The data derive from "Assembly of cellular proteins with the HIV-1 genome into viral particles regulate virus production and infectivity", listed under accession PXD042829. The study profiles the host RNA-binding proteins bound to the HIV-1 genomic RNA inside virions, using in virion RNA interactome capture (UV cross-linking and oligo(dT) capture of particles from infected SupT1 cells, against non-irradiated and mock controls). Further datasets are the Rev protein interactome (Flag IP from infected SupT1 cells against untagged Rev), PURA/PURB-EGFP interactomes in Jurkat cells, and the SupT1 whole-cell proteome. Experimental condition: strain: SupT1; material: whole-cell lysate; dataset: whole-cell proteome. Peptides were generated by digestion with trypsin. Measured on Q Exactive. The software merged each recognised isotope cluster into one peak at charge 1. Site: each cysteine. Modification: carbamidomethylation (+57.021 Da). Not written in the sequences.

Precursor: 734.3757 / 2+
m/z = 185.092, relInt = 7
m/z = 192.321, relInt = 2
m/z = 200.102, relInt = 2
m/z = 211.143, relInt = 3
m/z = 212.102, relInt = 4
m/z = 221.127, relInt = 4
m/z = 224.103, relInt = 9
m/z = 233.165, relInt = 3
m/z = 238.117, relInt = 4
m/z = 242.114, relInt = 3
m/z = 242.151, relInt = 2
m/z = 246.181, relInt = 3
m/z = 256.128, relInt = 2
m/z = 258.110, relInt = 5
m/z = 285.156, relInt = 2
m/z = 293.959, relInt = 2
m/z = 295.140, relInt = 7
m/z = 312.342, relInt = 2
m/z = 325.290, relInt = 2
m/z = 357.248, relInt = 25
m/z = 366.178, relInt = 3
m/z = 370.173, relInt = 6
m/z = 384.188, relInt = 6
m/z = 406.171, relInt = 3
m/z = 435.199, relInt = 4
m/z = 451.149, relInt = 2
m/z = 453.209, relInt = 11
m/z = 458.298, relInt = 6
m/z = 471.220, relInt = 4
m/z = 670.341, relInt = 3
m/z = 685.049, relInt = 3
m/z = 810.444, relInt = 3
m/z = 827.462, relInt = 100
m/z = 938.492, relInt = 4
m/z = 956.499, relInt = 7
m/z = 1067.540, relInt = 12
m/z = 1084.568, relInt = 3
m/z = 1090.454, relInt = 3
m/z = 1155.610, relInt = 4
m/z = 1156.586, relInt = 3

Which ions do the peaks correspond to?
  357.248 y3 +PLK
  458.298 y4 +T
  827.462 y8
  956.499 y9 +E
  1084.568 y10 +Q
  1155.610 y11 +A
  670.341 y13^2+ +PS
  384.188 b5
  810.444 y8-17
  938.492 y9-18
  1067.540 y10-17
  295.140 b4-18
  366.178 b5-18
  185.092 int PS
  200.102 int AQ
  211.143 int PL
  224.103 int GPS-18
  238.117 int PSA-18
  242.114 int GPS
  256.128 int PSA
  258.110 int QE
  370.173 int PGSQ
  471.220 int PGSQT

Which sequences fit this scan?
AGPSAQEPGSQTPLK (0.99)

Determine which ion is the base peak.
The m/z 827.462 peak is y8, meaning the last 8 residues (PGSQTPLK), charge 1+.